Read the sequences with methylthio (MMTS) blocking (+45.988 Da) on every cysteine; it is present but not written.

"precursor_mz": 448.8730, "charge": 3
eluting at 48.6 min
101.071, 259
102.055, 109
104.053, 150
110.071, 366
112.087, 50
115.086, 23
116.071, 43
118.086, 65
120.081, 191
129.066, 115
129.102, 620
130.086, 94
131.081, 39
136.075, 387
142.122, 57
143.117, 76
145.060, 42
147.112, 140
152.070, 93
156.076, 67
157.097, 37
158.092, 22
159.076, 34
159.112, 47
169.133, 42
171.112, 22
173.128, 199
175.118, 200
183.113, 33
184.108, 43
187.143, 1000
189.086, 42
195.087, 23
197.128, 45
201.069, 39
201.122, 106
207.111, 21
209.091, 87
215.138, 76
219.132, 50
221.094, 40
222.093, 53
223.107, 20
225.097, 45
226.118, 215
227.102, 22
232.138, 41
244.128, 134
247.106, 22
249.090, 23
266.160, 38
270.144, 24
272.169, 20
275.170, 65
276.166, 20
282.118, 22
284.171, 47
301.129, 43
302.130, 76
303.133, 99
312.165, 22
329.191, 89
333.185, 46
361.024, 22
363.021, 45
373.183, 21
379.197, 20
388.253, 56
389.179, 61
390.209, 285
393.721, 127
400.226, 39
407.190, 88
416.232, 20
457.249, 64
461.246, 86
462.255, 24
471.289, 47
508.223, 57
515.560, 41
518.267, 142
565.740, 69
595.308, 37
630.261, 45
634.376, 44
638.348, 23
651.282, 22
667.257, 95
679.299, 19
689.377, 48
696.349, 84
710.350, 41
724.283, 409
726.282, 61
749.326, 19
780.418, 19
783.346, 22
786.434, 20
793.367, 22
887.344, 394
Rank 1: TIDKYGCGAGGTR, 99%
PTMs: only the fixed ones
Molecular formula: C54H89N17O19S2
Precursor mass error: +0.7 ppm
Cleavages seen: 11 of 12
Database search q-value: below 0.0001
Source protein: 5-aminolevulinate synthase, mitochondrial (HEM1, P09950)
Organism: Saccharomyces cerevisiae
What each peak is:
175.12 y1
276.17 y2
333.19 y3
390.21 y4
461.25 y5
518.27 y6
667.26 y7
724.28 y8
887.34 y9
508.22 y10++
565.74 y11++
215.14 b2
158.09 y1-NH3
373.18 y4-NH3
197.13 b2-H2O
187.14 a2
407.19 internal DKY
112.09 immonium R-NH3
136.08 immonium Y

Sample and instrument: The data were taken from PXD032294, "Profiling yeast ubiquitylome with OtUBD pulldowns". The biological source of the sample is Saccharomyces cerevisiae. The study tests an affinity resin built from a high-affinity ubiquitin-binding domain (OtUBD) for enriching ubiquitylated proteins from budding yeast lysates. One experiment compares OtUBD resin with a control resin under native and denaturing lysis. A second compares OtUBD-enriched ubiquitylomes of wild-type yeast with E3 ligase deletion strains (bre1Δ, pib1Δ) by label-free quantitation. Sample details: material: whole cell lysate, affinity pulldown eluate; medium: YPD; time: mid-exponential phase. Cleaved with trypsin. Instrument of acquisition: Q Exactive.